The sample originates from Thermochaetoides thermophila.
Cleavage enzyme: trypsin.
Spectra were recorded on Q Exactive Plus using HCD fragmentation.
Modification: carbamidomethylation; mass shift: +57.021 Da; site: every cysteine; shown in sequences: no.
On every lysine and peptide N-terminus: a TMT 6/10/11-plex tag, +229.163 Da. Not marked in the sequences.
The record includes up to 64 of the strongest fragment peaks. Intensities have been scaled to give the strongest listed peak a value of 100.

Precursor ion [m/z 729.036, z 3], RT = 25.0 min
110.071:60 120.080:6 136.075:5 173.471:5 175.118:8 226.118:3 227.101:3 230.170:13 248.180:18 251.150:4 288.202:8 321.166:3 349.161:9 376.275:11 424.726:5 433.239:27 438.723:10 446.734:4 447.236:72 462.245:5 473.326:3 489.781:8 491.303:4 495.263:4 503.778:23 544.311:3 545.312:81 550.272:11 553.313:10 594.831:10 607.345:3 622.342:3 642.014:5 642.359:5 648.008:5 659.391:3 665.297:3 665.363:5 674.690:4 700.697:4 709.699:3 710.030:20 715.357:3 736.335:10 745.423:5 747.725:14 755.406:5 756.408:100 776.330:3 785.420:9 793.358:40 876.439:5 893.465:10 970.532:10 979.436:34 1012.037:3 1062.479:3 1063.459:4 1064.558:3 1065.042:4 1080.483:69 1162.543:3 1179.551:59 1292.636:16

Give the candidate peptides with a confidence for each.
  SLDPNHLVTWGGEGGFNR, probability 0.99

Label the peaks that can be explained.
m/z 175.118: y1+
m/z 550.272: y5+
m/z 736.335: y7+
m/z 793.358: y8+
m/z 979.436: y9+
m/z 1080.483: y10+
m/z 1179.551: y11+
m/z 1292.636: y12+
m/z 715.357: y13++
m/z 545.312: b3+
m/z 642.359: b4+
m/z 756.408: b5+
m/z 893.465: b6+
m/z 447.236: b6++
m/z 503.778: b7++
m/z 553.313: b8++
m/z 776.330: y8-NH3+
m/z 1062.479: y10-H2O+
m/z 1063.459: y10-NH3+
m/z 876.439: b6-NH3+
m/z 438.723: b6-NH3++
m/z 495.263: b7-NH3++
m/z 544.311: b8-H2O++
m/z 594.831: b9-H2O++
m/z 251.150: internal HL
m/z 349.161: internal PNH
m/z 462.245: internal PNHL
m/z 110.071: Imm-H
m/z 120.080: Imm-F
m/z 230.170: cleaved tag

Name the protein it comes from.
Mannan endo-1,4-beta-mannosidase A (CTHT_0000550, G0RYT9, Chaetomium thermophilum), residues 244 to 261.

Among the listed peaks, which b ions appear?
b3, b4, b5, b6, b7 and b8.